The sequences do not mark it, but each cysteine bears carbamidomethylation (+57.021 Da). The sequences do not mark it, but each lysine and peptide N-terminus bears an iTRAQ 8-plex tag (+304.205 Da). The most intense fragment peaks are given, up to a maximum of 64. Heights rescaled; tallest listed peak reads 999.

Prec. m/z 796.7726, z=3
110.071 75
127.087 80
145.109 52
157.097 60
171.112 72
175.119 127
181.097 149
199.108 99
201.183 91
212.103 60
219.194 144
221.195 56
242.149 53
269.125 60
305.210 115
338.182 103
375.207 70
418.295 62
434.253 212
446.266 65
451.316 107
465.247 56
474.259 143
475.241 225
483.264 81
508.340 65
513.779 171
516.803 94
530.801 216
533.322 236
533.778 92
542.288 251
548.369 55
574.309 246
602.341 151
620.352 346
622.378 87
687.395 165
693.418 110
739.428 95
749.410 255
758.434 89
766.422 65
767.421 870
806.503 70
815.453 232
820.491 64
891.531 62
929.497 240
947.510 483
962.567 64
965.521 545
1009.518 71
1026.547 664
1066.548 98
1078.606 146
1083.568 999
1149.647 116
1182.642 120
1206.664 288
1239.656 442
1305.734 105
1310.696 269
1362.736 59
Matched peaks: 175.119 y1 | 338.182 y2 | 475.241 y3 | 574.309 y4 | 687.395 y5 | 758.434 y6 | 815.453 y7 | 929.497 y8 | 465.247 y8^2+ | 1026.547 y9 | 513.779 y9^2+ | 1083.568 y10 | 542.288 y10^2+ | 1182.642 y11 | 1239.656 y12 | 1310.696 y13 | 434.253 b1 | 533.322 b2 | 620.352 b3 | 767.421 b4 | 965.521 b6 | 1078.606 b7 | 1149.647 b8 | 1206.664 b9 | 1305.734 b10 | 1009.518 y9-NH3 | 1066.548 y10-NH3 | 533.778 y10-NH3^2+ | 602.341 b3-H2O | 749.410 b4-H2O | 947.510 b6-H2O | 739.428 a4 | 157.097 internal-GV | 171.112 internal-PT-CO | 181.097 internal-PT-H2O | 199.108 internal-PT | 212.103 internal-PN | 242.149 internal-IAG | 269.125 internal-GPN | 110.071 imm H | 305.210 intact tag
Proposed peptides:
1. EVSFPTIAGVGPNGAIVHYR [0.99]
Calculated monoisotopic mass: 2387.2904 Da | Intensity explained: 82% | Bond coverage: 18 of 19 | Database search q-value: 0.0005 | From protein: Xaa-Pro aminopeptidase (PHATRDRAFT_11174, B7FVG8) | Species: Phaeodactylum tricornutum | Stretches of unproven order: P5-T6

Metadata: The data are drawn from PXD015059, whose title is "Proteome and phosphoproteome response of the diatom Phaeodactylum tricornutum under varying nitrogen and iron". Material from Phaeodactylum tricornutum was analysed. Experimental condition: material: cells. Protein digestion was performed with trypsin. Acquired on LTQ Orbitrap Velos.